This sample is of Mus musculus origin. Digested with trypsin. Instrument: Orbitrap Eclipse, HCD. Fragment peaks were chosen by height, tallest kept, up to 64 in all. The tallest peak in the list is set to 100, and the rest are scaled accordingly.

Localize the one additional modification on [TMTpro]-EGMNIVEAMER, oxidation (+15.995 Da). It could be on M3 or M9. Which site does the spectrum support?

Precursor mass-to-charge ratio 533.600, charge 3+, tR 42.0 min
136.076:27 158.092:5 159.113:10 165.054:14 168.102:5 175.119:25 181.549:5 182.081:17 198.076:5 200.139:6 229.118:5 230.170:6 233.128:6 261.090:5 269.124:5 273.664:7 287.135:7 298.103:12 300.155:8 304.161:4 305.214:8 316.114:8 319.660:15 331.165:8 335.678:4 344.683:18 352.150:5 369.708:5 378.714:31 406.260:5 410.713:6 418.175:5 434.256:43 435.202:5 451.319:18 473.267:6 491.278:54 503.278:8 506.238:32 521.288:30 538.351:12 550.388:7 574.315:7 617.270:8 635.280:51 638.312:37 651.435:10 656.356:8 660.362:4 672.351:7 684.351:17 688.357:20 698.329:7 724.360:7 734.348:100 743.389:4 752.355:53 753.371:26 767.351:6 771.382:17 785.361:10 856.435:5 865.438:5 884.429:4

Localization to M3 is in line with y5 at 635.280, y6 at 734.348 and b4 at 752.355; localization to M9 is not. The modification resides on M3; written in full, [TMTpro]-EGM[Oxidation]NIVEAMER.

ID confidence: almost certain, 99%
Annotated peaks:
158.09  y1-NH3
175.12  y1
229.12  int VE
261.09  int ME
287.14  y2-NH3
300.16  int VEA
304.16  y2
305.21  intact tag
406.26  a1
418.18  y3-NH3
434.26  b1
435.20  y3
473.27  b2-H2O
491.28  b2
506.24  y4
574.32  b3-CH4SO
617.27  y5-H2O
635.28  y5
638.31  b3
688.36  b4-CH4SO
724.36  a4
734.35  y6
752.36  b4
865.44  b5